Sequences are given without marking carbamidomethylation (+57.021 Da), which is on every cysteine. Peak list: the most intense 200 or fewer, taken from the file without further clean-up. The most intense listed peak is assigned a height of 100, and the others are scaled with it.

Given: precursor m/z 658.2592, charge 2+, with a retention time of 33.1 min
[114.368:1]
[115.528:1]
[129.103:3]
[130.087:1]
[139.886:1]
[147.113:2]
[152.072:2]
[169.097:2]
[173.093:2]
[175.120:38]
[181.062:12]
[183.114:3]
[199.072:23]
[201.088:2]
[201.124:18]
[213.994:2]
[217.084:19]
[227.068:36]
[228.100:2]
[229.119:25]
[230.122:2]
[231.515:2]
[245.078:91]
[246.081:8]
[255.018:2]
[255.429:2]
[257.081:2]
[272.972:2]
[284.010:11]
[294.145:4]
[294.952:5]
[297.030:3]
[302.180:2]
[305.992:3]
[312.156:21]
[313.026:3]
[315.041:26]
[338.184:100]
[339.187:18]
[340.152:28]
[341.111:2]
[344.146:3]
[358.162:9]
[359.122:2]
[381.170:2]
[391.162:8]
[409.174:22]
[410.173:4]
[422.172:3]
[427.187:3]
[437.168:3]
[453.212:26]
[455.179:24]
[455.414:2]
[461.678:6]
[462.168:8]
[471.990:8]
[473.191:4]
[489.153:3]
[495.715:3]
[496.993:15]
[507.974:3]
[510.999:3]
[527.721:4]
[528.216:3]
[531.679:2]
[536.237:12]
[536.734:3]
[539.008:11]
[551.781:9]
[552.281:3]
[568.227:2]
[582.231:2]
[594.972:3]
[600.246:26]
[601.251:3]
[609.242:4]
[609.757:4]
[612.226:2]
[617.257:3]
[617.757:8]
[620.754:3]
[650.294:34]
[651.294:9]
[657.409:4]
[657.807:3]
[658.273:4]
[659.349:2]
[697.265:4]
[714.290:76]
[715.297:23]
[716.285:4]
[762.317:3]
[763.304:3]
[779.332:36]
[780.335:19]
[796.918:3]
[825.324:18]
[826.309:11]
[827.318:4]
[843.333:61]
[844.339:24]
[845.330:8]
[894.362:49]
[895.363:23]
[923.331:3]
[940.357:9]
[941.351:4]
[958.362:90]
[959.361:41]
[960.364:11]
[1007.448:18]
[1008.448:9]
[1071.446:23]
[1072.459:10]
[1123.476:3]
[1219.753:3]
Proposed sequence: EDLDENM[+15.9949]DYR (90%)
Molecular formula: C52H78N14O24S
Monoisotopic mass: 1314.5034 Da
Error: +0.3 ppm
Backbone bonds with an ion: 8 of 9
Source protein: PR domain zinc finger protein 5 (PRDM5, Q9NQX1)
Location: 46-55
Stretches of unproven order: E1-D2
Annotated peaks: 175.120 [y1] | 338.184 [y2] | 453.212 [y3] | 600.246 [y4] | 714.290 [y5] | 843.333 [y6] | 422.172 [y6^2] | 958.362 [y7] | 1071.446 [y8] | 245.078 [b2] | 358.162 [b3] | 473.191 [b4] | 582.231 [y4-18] | 650.294 [y5-64] | 697.265 [y5-17] | 779.332 [y6-64] | 825.324 [y6-18] | 826.309 [y6-17] | 894.362 [y7-64] | 940.357 [y7-18] | 1007.448 [y8-64] | 227.068 [b2-18] | 340.152 [b3-18] | 455.179 [b4-18] | 217.084 [a2] | 201.124 [internal-DL-28] | 229.119 [internal-DL] | 341.111 [internal-DEN-18] | 344.146 [internal-DLD] | 359.122 [internal-DEN] | 230.122 [internal-DL 13C] | 246.081 [b2 13C] | 339.187 [y2 13C] | 601.251 [y4 13C] | 651.294 [y5-64 13C] | 715.297 [y5 13C] | 780.335 [y6-64 13C] | 827.318 [y6-17 13C] | 844.339 [y6 13C] | 895.363 [y7-64 13C] | 959.361 [y7 13C] | 960.364 [y7 13C2] | 1008.448 [y8-64 13C]

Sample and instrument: Derived from Homo sapiens. Fragmentation method: HCD.